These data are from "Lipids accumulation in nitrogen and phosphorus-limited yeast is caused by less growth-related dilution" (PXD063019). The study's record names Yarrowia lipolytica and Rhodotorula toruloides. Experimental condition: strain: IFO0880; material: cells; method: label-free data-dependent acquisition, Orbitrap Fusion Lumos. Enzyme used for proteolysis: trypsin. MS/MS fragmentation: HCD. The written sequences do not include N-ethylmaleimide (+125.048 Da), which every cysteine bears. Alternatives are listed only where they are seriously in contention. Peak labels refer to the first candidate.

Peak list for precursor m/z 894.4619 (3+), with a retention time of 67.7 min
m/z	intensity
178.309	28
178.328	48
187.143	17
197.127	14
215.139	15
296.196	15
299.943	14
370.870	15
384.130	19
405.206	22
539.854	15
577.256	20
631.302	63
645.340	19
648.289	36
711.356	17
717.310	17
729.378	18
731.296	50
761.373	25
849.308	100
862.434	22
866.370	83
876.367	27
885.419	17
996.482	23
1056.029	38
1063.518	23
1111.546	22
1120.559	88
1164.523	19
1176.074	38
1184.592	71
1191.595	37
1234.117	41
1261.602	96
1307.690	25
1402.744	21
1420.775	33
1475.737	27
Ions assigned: 187.143 -> a2 | 197.127 -> b2-H2O | 215.139 -> b2 | 296.196 -> b3-H2O | 405.206 -> y4 | 577.256 -> y6 | 631.302 -> y13²⁺ | 645.340 -> b12-H2O²⁺ | 648.289 -> y7 | 761.373 -> y8 | 1056.029 -> y21²⁺ | 1063.518 -> y11 | 1111.546 -> y22-H2O²⁺ | 1120.559 -> y22²⁺ | 1176.074 -> y23-NH3²⁺ | 1184.592 -> y23²⁺ | 1234.117 -> y24²⁺ | 1261.602 -> y13 | 1307.690 -> b12 | 1402.744 -> b13-H2O | 1420.775 -> b13 | 1475.737 -> y15
Rank 1: LTVQESLNAHLTLPTSSQIAGDGSNK [0.90]
Modifications: none | Molecular formula: C113H189N33O42 | Monoisotopic mass: 2680.3668 Da | Precursor mass error: -1.1 ppm | Share of listed intensity explained: 57%